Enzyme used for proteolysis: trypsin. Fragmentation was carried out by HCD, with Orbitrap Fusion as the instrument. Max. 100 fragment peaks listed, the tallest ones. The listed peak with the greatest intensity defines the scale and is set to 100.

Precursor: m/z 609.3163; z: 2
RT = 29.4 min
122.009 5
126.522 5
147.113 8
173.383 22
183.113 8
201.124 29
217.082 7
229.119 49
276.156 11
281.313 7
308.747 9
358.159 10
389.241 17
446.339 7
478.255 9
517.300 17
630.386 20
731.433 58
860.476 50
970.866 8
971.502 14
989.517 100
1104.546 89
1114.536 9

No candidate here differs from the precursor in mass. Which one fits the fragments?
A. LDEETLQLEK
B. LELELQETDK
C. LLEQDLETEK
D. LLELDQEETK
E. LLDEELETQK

Candidate A: LDEETLQLEK. Totals of matched b and y ions: 11 for A, 2 for B, 3 for C, 2 for D and 2 for E.

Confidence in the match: 0.99
Matched peaks: 147.113 = y1, 276.156 = y2, 389.241 = y3, 517.300 = y4, 630.386 = y5, 731.433 = y6, 860.476 = y7, 989.517 = y8, 1104.546 = y9, 229.119 = b2, 358.159 = b3, 971.502 = y8-H2O, 201.124 = a2